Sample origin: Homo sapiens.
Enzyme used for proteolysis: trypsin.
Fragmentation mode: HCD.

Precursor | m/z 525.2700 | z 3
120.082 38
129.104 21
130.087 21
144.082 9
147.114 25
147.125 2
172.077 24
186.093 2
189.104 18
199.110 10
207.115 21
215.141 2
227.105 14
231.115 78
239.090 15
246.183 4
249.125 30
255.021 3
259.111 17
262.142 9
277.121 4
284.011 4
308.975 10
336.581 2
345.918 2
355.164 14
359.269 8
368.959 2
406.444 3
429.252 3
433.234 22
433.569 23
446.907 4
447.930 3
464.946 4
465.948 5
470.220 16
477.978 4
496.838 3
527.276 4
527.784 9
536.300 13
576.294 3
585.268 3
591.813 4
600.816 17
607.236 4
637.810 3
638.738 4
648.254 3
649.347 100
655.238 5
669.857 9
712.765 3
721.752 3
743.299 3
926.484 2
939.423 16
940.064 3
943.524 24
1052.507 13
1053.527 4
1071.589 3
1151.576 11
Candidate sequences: {"[+42.0106]-SFPEQPDRTDLVK": "99%"}
PTMs: acetylation on the N-terminus
Formula: C69H108N18O24
Protein match: DEP domain-containing protein 7 (DEPDC7, Q96QD5)
Position in protein: 287-299
Species: Homo sapiens
Annotated peaks: 120.08 (immonium F), 129.10 (y1-H2O), 130.09 (y1-NH3), 147.11 (y1), 199.11 (int. PE-CO), 227.11 (int. PE), 246.18 (y2), 249.13 (a2), 259.11 (b2-H2O), 277.12 (b2), 355.16 (int. PEQ), 359.27 (y3), 433.23 (y11 3+), 433.57 (y11 3+ isotope), 527.78 (y9-NH3 2+), 536.30 (y9 2+), 585.27 (int. PDRTD), 591.81 (y10-H2O 2+), 600.82 (y10 2+), 649.35 (y11 2+), 943.52 (y8), 1071.59 (y9)